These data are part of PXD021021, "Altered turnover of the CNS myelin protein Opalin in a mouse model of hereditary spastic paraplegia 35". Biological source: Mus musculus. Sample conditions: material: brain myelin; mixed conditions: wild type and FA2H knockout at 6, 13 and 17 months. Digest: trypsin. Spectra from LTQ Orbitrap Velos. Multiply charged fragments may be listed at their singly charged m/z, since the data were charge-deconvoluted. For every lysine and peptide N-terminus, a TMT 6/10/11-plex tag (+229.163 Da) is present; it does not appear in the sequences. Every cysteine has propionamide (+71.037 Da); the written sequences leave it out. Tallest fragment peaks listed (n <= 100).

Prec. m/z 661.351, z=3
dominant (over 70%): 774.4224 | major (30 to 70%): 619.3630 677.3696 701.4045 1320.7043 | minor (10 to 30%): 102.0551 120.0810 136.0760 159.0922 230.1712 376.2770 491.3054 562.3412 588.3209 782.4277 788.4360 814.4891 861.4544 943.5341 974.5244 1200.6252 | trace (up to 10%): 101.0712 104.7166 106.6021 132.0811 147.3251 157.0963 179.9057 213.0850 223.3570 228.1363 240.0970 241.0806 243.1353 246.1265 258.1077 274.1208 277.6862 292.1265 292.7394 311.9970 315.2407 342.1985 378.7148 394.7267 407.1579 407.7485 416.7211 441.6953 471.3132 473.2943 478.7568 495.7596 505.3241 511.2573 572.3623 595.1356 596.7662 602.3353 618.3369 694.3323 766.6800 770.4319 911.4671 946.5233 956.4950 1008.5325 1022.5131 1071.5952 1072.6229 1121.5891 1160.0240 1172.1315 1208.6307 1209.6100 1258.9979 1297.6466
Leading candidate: LQTELEQEYQDK (prob. 99%)
Molecular formula: C81[13C]8H142N18[15N]2O30 | Cleavages seen: 10 of 11 | Order not fixed by the main ion series: L1-Q2
Marked peaks:
| m/z | ion |
|---|---|
| 101.07 | Q immonium |
| 102.06 | E immonium |
| 136.08 | Y immonium |
| 230.17 | tag ion |
| 376.28 | y1 |
| 407.16 | YQD internal |
| 471.31 | b2 |
| 473.29 | y2-H2O |
| 491.31 | y2 |
| 511.26 | y6-H2O²⁺ |
| 572.36 | b3 |
| 602.34 | y3-NH3 |
| 619.36 | y3 |
| 701.40 | b4 |
| 782.43 | y4 |
| 814.49 | b5 |
| 911.47 | y5 |
| 943.53 | b6 |
| 1071.60 | b7 |
| 1200.63 | b8 |